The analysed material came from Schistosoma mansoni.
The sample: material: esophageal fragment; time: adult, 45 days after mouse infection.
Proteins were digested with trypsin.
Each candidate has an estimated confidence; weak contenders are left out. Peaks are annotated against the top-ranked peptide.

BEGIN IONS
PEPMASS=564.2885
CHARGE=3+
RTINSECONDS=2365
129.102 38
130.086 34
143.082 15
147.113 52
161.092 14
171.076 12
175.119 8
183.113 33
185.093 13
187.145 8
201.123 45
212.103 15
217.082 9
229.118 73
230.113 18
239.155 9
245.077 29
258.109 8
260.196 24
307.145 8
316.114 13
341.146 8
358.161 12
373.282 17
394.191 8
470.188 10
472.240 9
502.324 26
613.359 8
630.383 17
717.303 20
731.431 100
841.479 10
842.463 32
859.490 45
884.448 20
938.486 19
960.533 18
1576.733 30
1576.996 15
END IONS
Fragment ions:
  147.113 y1
  260.196 y2
  373.282 y3
  187.145 y3^2+
  502.324 y4
  630.383 y5
  731.431 y6
  859.490 y7
  960.533 y8
  229.118 b2
  358.161 b3
  129.102 y1-H2O
  130.086 y1-NH3
  613.359 y5-NH3
  841.479 y7-H2O
  842.463 y7-NH3
  201.123 a2
  212.103 int(TQ-H2O)
  217.082 int(DE-CO)
  230.113 int(TQ)
  245.077 int(DE)
  258.109 int(QE)
  316.114 int(DEA)
  472.240 int(TQEL)
Candidates:
  LDEAGGSTTQTQELLK (near certain)
Modified residues: none; Elemental formula: C70H119N19O29; Monoisotopic mass: 1689.8421 Da; Mass error: +0.9 ppm; Intensity explained: 73%; Order taken from the database: L1-D2, A4-T8